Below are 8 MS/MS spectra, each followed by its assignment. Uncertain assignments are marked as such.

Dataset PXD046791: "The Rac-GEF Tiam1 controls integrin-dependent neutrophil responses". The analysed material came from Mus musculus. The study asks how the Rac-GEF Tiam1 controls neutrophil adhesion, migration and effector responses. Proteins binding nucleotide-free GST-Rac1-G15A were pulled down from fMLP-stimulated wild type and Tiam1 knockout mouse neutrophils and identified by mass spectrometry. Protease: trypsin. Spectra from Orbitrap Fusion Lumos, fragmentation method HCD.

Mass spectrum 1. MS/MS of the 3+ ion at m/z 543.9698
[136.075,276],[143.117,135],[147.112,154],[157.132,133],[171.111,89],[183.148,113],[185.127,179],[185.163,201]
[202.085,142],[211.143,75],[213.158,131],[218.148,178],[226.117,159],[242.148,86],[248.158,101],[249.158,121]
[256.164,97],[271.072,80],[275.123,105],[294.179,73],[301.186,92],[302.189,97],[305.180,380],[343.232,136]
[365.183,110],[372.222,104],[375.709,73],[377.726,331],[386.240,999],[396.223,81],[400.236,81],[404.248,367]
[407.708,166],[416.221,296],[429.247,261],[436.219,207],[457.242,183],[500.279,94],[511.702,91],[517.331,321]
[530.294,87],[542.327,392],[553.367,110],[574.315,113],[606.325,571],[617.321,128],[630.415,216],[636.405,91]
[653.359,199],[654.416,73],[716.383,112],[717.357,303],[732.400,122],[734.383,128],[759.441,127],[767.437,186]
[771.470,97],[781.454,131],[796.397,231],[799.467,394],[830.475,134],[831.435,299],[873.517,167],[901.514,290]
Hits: no confident match
Neutral mass: 1628.888 Da

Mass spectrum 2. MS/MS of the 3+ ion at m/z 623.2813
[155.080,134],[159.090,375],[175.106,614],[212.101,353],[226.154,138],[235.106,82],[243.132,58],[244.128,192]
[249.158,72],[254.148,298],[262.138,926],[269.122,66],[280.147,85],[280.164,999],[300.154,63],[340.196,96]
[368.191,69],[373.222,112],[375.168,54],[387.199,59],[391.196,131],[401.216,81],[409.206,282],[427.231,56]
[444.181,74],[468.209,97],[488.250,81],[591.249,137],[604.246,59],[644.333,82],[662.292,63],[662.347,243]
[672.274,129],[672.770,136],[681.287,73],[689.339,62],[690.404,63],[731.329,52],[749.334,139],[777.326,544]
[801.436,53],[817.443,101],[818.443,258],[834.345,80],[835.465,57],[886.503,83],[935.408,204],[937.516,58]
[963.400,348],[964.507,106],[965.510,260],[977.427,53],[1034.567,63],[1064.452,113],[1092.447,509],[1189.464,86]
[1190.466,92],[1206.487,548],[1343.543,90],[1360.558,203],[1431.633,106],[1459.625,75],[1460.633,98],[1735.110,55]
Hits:
1. DGDRFWWENPGVFSK[Formyl] (90%)
Chemical formula: C87H114N22O25; Calculated mass: 1866.8325 Da; Organism: Mus musculus; Neutral mass: 1866.822 Da
What each peak is: 262.138 (y2); 175.106 (y1); 1206.487 (b9); 777.326 (b6); 1092.447 (b8); 159.090 (imm. W); 212.101 (internal NP); 963.400 (b7); 254.148 (internal PGV); 409.206 (y3); 662.347 (y6); 935.408 (a7); 1360.558 (b11); 244.128 (y2-H2O); 749.334 (a6); 591.249 (b5); 672.770 (b11-NH3^2 isotope); 155.080 (internal PG); 391.196 (y3-H2O); 672.274 (b11-NH3^2); 1064.452 (a8); 1431.633 (a12); 1460.633 (b12 isotope); 1190.466 (b9-NH3 isotope); 1343.543 (b11-NH3); 1189.464 (b9-NH3); 644.333 (y6-H2O); 235.106 (internal FS); 401.216 (internal PGVF); 488.250 (internal PGVFS); 1459.625 (b12); 444.181 (b4); 368.191 (internal NPGV); 269.122 (internal NPG)

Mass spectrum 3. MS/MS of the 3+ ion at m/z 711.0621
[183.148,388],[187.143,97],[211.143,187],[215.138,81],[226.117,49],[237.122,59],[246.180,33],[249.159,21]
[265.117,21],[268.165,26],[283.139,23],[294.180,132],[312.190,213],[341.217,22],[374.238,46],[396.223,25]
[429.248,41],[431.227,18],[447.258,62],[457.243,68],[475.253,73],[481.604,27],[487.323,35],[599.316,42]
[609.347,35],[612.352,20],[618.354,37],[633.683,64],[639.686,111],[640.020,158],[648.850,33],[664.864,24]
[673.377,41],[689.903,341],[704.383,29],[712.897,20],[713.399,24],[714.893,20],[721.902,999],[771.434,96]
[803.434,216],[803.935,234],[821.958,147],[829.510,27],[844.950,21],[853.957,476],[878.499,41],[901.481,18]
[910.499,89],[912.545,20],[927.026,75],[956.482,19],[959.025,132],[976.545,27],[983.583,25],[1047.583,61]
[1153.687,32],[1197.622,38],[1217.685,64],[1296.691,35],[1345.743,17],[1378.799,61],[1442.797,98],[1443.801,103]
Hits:
1. LTPITYPQGLAM[Oxidation]AK[Methyl]EIGAVK (55%)
2. LTPITYPQGLAM[Oxidation]AKE[Methyl]IGAVK (30%)
Positional isomers that this scan does not fully resolve.
Organism: Mus musculus; Neutral mass: 2130.164 Da
What each peak is (first sequence): 721.902 (y14^2); 853.957 (y16^2); 183.148 (internal PI-CO); 689.903 (y14-CH4SO^2); 803.935 (y15^2 isotope); 803.434 (y15^2); 312.190 (b3); 211.143 (internal PI); 640.020 (y18^3 isotope); 821.958 (y16-CH4SO^2); 959.025 (y18^2); 294.180 (b3-H2O); 639.686 (y18^3); 1443.801 (y14 isotope); 1442.797 (y14); 187.143 (a2); 771.434 (y15-CH4SO^2); 910.499 (y17^2); 215.138 (b2); 927.026 (y18-CH4SO^2); 475.253 (internal PITY); 1217.685 (y12); 1047.583 (y10); 1378.799 (y14-CH4SO); 237.122 (internal TY-CO); 226.117 (internal PQ); 374.238 (y4); 878.499 (y17-CH4SO^2); 673.377 (y13^2); 487.323 (y5); 609.347 (y12^2); 246.180 (y2); 1153.687 (y12-CH4SO); 976.545 (y9); 829.510 (y8); 396.223 (internal PQGL); 983.583 (y10-CH4SO); 664.864 (y13-NH3^2); 713.399 (y14-H2O^2 isotope); 283.139 (internal PQG); 341.217 (internal IGAV); 844.950 (y16-H2O^2); 265.117 (internal TY); 912.545 (y9-CH4SO); 712.897 (y14-H2O^2); 1345.743 (y13)

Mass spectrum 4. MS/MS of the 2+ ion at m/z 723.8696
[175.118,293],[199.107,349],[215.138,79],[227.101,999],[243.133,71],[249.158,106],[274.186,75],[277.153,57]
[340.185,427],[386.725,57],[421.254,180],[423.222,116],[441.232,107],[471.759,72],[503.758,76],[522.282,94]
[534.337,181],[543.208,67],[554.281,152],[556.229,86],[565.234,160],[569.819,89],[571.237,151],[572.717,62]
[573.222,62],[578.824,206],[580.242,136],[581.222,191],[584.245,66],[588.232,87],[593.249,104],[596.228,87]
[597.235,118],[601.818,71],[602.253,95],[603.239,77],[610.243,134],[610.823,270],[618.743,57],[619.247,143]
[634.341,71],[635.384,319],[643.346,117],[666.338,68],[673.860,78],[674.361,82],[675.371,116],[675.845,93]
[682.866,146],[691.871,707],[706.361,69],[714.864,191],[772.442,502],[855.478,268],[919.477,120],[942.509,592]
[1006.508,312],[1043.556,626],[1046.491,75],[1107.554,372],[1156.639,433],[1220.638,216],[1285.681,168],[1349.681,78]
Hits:
1. PELTSM[Oxidation]HTLFVR (99%)
Chemical formula: C64H103N17O19S; Calculated mass: 1445.7337 Da; Organism: Mus musculus; Neutral mass: 1445.725 Da; Specificity: one end was not made by the enzyme
What each peak is: 227.101 (b2); 691.871 (precursor-CH4SO^2); 1043.556 (y9-CH4SO); 942.509 (y8-CH4SO); 772.442 (y6); 1156.639 (y10-CH4SO); 340.185 (b3); 1107.554 (y9); 199.107 (a2); 635.384 (y5); 1006.508 (y8); 175.118 (y1); 610.823 (y10^2); 855.478 (y7-CH4SO); 1220.638 (y10); 578.824 (y10-CH4SO^2); 714.864 (precursor-H2O^2); 534.337 (y4); 421.254 (y3); 1285.681 (y11-CH4SO); 554.281 (y9^2); 919.477 (y7); 423.222 (b4-H2O); 441.232 (b4); 522.282 (y9-CH4SO^2); 215.138 (internal LT); 1349.681 (y11); 503.758 (y8^2); 274.186 (y2); 471.759 (y8-CH4SO^2); 601.818 (y10-H2O^2); 243.133 (internal EL); 666.338 (y11-H2O^2); 386.725 (y6^2)

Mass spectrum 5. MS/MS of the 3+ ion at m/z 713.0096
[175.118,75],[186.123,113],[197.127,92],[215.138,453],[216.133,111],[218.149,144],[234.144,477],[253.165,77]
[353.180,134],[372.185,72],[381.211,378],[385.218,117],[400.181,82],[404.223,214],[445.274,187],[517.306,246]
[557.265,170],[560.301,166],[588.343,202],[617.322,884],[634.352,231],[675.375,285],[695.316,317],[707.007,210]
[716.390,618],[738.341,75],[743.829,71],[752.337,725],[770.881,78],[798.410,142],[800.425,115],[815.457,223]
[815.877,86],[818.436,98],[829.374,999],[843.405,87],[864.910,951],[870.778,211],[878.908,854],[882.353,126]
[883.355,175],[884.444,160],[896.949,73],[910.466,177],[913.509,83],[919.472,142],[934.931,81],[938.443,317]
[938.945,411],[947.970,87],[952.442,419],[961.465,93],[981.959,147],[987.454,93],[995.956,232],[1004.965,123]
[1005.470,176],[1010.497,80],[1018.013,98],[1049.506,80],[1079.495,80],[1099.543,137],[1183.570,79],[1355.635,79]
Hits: none found
Neutral mass: 2136.007 Da

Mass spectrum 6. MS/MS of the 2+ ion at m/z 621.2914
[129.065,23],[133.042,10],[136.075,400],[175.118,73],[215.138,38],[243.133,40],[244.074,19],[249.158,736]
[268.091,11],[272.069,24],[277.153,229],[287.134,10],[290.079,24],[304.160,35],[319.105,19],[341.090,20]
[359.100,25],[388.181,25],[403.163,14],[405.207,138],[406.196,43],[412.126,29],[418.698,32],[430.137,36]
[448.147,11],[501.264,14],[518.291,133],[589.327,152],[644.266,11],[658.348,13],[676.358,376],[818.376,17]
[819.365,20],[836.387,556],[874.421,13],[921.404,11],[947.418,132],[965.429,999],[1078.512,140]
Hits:
1. YLEC[Carbamidomethyl]SALTQ[Deamidated]R (99%)
Chemical formula: C52H84N14O19S; Calculated mass: 1240.5758 Da; Neutral mass: 1240.568 Da
What each peak is: 965.429 (y8); 249.158 (a2); 836.387 (y7); 136.075 (imm. Y); 676.358 (y6); 277.153 (b2); 589.327 (y5); 1078.512 (y9); 405.207 (y3); 518.291 (y4); 947.418 (y8-H2O); 175.118 (y1); 406.196 (b3); 243.133 (internal LE); 215.138 (internal LT); 304.160 (y2); 418.698 (y7^2); 388.181 (b3-H2O); 272.069 (internal EC[Carbamidomethyl]-H2O); 290.079 (internal EC[Carbamidomethyl]); 819.365 (b7-H2O); 319.105 (internal C[Carbamidomethyl]SA); 818.376 (y7-H2O); 501.264 (y4-NH3); 403.163 (internal LEC[Carbamidomethyl]); 658.348 (y6-H2O); 448.147 (internal EC[Carbamidomethyl]SA); 287.134 (y2-NH3); 133.042 (imm. C(cam))

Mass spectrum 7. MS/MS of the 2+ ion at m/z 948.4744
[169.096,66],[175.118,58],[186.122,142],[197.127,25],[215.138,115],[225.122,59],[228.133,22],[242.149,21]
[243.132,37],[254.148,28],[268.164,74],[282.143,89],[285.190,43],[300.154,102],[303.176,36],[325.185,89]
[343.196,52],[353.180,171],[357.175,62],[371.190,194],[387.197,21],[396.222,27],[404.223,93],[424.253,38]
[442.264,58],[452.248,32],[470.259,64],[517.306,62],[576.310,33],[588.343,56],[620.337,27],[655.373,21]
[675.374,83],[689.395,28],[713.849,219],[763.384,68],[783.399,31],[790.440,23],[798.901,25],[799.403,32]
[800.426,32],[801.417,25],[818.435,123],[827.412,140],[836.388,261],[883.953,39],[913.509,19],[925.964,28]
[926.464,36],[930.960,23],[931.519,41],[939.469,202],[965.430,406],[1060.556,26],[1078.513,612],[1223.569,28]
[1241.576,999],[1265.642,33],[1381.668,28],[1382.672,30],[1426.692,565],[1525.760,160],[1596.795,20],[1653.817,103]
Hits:
1. EIGAVK[Carboxymethyl]YLEC[Carbamidomethyl]SALTQR (75%)
Neutral mass: 1894.934 Da
What each peak is: 1426.692 (y11); 713.849 (y11^2); 939.469 (precursor-H2O^2); 371.190 (b4); 353.180 (b4-H2O); 1525.760 (y12); 827.412 (y14^2); 215.138 (a2); 1653.817 (y14); 300.154 (b3); 404.223 (y3); 282.143 (b3-H2O); 675.374 (y6); 763.384 (y12^2); 470.259 (b5); 517.306 (y4); 225.122 (b2-H2O); 175.118 (y1); 442.264 (a5); 588.343 (y5); 343.196 (a4); 883.953 (y15^2); 243.132 (b2); 303.176 (y2); 799.403 (y13^2 isotope); 452.248 (b5-H2O); 1223.569 (y10-NH3); 798.901 (y13^2); 801.417 (b7-H2O); 228.133 (internal GAV); 242.149 (internal IGA); 387.197 (y3-NH3); 1596.795 (y13)

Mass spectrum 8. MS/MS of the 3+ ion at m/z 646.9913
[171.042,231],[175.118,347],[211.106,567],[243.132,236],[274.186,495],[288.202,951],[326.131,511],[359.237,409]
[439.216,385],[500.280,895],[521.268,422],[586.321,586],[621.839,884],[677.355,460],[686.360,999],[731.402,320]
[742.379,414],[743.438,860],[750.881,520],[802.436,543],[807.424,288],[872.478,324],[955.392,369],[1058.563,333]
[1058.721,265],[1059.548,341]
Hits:
1. LN[Ammonia-loss]DLEEALQQAKEDLAR (75%)
Neutral mass: 1937.952 Da
What each peak is: 686.360 (y12^2); 621.839 (y11^2); 586.321 (y10^2); 211.106 (b2); 802.436 (y7); 750.881 (y13^2); 326.131 (b3); 677.355 (y12-H2O^2); 521.268 (y9-NH3^2); 359.237 (y3); 439.216 (b4); 175.118 (y1); 731.402 (y6); 807.424 (y14^2); 243.132 (internal LE)